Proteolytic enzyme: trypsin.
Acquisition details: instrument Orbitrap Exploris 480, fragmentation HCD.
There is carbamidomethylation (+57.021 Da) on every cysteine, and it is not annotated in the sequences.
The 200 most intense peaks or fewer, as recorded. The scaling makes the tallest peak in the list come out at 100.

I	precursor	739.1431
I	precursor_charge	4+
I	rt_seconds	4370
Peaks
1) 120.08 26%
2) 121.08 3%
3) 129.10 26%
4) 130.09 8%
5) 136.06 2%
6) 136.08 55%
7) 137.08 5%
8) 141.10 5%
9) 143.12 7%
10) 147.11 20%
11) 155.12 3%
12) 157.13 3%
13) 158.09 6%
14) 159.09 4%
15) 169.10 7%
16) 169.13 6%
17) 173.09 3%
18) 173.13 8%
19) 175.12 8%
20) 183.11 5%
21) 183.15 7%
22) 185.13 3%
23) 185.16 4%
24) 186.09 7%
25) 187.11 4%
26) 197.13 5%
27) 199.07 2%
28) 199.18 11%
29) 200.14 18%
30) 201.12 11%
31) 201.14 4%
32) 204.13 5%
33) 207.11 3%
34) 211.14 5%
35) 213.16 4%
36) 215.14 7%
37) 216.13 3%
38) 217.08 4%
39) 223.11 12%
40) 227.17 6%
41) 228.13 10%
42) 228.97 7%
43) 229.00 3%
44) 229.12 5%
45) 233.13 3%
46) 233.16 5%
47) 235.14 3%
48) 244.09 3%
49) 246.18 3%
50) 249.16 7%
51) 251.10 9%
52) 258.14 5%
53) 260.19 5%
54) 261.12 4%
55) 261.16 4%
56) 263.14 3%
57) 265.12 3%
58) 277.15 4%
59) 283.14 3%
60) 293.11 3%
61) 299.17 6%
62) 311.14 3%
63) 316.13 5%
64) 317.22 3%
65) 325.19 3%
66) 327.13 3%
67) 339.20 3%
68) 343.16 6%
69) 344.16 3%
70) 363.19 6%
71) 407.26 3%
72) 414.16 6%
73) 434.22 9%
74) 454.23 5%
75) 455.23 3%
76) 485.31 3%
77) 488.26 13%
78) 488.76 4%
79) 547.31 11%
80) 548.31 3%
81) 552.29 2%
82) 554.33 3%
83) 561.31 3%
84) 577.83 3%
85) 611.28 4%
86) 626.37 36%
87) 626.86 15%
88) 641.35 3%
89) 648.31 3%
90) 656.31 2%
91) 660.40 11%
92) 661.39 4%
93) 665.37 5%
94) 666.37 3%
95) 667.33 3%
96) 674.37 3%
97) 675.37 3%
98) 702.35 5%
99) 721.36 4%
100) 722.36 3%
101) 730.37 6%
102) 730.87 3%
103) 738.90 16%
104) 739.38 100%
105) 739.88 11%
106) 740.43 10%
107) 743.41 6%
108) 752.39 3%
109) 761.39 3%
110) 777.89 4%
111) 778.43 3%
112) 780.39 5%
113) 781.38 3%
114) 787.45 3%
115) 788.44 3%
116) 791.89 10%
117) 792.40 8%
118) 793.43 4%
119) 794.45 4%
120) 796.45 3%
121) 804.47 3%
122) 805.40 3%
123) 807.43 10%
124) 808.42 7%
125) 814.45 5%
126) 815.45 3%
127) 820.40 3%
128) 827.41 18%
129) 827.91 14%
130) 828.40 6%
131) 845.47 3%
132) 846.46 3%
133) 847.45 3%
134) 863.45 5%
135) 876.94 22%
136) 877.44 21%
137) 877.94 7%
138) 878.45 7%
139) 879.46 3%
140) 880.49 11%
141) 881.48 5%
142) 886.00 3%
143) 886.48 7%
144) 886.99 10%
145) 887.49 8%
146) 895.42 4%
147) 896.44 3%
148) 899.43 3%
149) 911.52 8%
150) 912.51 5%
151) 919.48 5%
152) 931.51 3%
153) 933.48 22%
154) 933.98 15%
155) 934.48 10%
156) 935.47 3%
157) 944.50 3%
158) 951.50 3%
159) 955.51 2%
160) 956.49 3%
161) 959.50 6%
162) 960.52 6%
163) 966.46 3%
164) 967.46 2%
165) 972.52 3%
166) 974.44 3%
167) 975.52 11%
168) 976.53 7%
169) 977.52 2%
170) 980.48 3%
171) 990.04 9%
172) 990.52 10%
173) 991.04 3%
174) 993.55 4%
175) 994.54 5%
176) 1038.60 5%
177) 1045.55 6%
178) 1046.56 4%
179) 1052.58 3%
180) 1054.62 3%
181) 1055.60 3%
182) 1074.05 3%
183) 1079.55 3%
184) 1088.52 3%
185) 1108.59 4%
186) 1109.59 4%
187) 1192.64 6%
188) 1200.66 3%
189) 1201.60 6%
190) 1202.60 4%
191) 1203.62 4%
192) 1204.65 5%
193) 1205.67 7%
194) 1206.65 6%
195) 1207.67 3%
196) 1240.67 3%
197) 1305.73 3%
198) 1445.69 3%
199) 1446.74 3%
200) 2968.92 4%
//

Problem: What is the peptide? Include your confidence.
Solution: SYYFIGKDNIPFHAVILPAM[+15.9949]LLASEK
Reliability: 0.99

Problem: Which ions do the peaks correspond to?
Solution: imm F (120.08), imm F isotope (121.08), y(1)-H2O (129.10), y(1)-NH3 (130.09), imm Y (136.08), imm Y isotope (137.08), y(1) (147.11), y(3)-H2O 2+ (173.09), a(2) (223.11), b(2) (251.10), y(2)-H2O (258.14), int(PAM[+15.9949]) (316.13), int(NIP) (325.19), y(3) (363.19), b(3) (414.16), y(4) (434.22), y(9) 2+ (488.26), y(9) 2+ isotope (488.76), y(5) (547.31), y(5) isotope (548.31), b(5)-H2O (656.31), y(6) (660.40), b(13) 2+ (791.89), b(13) 2+ isotope (792.40), y(7) (807.43), b(14) 2+ (827.41), b(14) 2+ isotope (827.91), b(15) 2+ (876.94), b(15) 2+ isotope (877.44), b(15) 2+ 2nd isotope (877.94), y(9)-CH4SO (911.52), b(16) 2+ (933.48), b(16) 2+ isotope (933.98), b(16) 2+ 2nd isotope (934.48), y(9) (975.52), y(9) isotope (976.53), b(17) 2+ (990.04), b(19) 2+ (1074.05), b(9) (1088.52), b(10) (1201.60), b(10) isotope (1202.60), b(12) (1445.69)

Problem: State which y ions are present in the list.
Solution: y1, y3, y4, y5, y6, y7 and y9.